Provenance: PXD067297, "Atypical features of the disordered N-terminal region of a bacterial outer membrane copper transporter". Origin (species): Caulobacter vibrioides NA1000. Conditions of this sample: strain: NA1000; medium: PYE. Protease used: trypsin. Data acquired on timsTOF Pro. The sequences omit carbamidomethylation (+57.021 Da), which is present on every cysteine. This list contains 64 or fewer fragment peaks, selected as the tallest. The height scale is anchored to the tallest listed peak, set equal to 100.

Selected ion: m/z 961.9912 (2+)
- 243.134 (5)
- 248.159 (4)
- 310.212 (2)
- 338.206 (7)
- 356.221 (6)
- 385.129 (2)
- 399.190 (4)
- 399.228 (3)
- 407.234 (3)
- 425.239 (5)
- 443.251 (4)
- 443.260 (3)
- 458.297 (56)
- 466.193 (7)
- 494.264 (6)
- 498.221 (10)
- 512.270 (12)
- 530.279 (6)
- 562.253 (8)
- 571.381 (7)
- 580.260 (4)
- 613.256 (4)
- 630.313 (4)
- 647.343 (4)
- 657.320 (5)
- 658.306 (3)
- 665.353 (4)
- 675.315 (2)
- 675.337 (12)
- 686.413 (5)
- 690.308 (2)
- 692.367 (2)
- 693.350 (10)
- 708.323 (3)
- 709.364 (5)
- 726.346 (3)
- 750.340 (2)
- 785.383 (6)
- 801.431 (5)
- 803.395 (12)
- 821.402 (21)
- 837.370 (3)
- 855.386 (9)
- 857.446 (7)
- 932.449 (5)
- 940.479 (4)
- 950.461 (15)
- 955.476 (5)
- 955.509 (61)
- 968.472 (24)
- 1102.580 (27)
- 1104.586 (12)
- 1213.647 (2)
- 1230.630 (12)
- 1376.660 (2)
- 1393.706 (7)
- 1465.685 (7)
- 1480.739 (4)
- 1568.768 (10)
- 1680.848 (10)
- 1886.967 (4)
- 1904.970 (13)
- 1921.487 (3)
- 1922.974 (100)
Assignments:
| m/z | ion |
|---|---|
| 243.134 | b2 |
| 248.159 | y2 |
| 338.206 | b3-H2O |
| 356.221 | b3 |
| 425.239 | b4-H2O |
| 443.251 | b4 |
| 458.297 | y4 |
| 466.193 | internal SSYQ |
| 498.221 | internal PGDDI |
| 512.270 | b5-H2O |
| 530.279 | b5 |
| 571.381 | y5 |
| 665.353 | a6 |
| 675.337 | b6-H2O |
| 686.413 | y6 |
| 693.350 | b6 |
| 801.431 | y7 |
| 803.395 | b7-H2O |
| 821.402 | b7 |
| 940.479 | a8 |
| 950.461 | b8-H2O |
| 955.509 | y9 |
| 968.472 | b8 |
| 1102.580 | y10 |
| 1230.630 | y11 |
| 1376.660 | y12-NH3 |
| 1393.706 | y12 |
| 1465.685 | b13 |
| 1480.739 | y13 |
| 1680.848 | y15 |
| 1922.974 | parent |
Peptide: ELLSSYQFPGDDIPITK (99%)
Calculated monoisotopic mass: 1921.9673 Da; Backbone bonds with an ion: 12 of 16; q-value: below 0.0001; Protein match: Elongation factor Tu (tufA, Q99QM0); Residues: 156-172; Protein's organism: Caulobacter vibrioides; Precursor neutral mass: 1921.968 Da